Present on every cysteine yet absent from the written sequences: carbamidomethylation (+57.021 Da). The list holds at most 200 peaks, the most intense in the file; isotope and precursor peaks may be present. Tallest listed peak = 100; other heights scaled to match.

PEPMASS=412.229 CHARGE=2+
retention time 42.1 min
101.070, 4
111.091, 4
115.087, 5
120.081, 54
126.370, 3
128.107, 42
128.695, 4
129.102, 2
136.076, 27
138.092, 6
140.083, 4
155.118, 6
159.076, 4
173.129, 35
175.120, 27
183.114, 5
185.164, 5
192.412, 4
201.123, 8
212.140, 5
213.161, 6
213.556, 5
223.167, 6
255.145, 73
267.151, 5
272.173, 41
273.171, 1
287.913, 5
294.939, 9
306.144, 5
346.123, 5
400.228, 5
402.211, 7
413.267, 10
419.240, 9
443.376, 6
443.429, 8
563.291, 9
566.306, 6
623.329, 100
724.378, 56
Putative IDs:
- VTGFFPR, almost certain, 99%
Mods: none; Elemental formula: C40H58N10O9; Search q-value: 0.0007; Protein match: YggT family protein (HMPREF9195_01323, A0AA87NSW9); Residues: 150-156; Neutral mass: 822.443 Da
Interpreted peaks:
- imm(F), 120.081
- TG internal, 159.076
- a2+, 173.129
- y1+, 175.120
- b2-H2O+, 183.114
- b2+, 201.123
- y2-NH3+, 255.145
- y2+, 272.173
- TGF internal, 306.144
- y3-NH3+, 402.211
- y3+, 419.240
- y4+, 566.306
- y5+, 623.329
- y6+, 724.378

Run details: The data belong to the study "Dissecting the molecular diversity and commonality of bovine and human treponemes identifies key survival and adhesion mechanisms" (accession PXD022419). Experimental condition: material: cell pellet. Enzyme used for proteolysis: trypsin. Instrument = Q Exactive.